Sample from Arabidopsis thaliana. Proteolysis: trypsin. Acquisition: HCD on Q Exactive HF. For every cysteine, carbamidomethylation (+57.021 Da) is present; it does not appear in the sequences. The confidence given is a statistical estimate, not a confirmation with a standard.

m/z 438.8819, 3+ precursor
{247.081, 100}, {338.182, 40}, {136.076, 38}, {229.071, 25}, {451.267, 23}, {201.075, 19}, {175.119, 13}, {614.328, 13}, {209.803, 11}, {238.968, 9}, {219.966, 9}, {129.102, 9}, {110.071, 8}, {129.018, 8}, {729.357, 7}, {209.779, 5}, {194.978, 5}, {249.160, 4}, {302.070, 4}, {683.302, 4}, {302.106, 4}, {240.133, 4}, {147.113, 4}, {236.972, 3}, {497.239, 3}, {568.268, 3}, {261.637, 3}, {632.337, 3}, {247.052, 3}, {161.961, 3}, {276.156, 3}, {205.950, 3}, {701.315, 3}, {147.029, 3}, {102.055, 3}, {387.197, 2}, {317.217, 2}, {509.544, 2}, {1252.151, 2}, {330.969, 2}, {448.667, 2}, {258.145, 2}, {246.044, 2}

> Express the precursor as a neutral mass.
Result 1313.624 Da; calc: (m/z − 1.00728) × 3.

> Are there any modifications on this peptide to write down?
Negative.

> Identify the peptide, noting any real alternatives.
EKQEADYIYR [very high]

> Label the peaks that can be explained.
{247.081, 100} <?>, {338.182, 40} <y2+>, {136.076, 38} <Y immonium>, {229.071, 25} <?>, {451.267, 23} <y3+>, {201.075, 19} <?>, {175.119, 13} <y1+>, {614.328, 13} <y4+>, {209.803, 11} <?>, {238.968, 9} <?>, {219.966, 9} <?>, {129.102, 9} <?>, {110.071, 8} <?>, {129.018, 8} <?>, {729.357, 7} <y5+>, {209.779, 5} <?>, {194.978, 5} <?>, {249.160, 4} <?>, {302.070, 4} <?>, {683.302, 4} <b6-H2O+>, {302.106, 4} <?>, {240.133, 4} <b2-H2O+>, {147.113, 4} <?>, {236.972, 3} <?>, {497.239, 3} <b4-H2O+>, {568.268, 3} <b5-H2O+>, {261.637, 3} <?>, {632.337, 3} <?>, {247.052, 3} <?>, {161.961, 3} <?>, {276.156, 3} <?>, {205.950, 3} <?>, {701.315, 3} <b6+>, {147.029, 3} <?>, {102.055, 3} <a1+>, {387.197, 2} <?>, {317.217, 2} <?>, {509.544, 2} <?>, {1252.151, 2} <?>, {330.969, 2} <?>, {448.667, 2} <?>, {258.145, 2} <b2+>, {246.044, 2} <?>

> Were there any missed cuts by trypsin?
1, C-terminal to K2.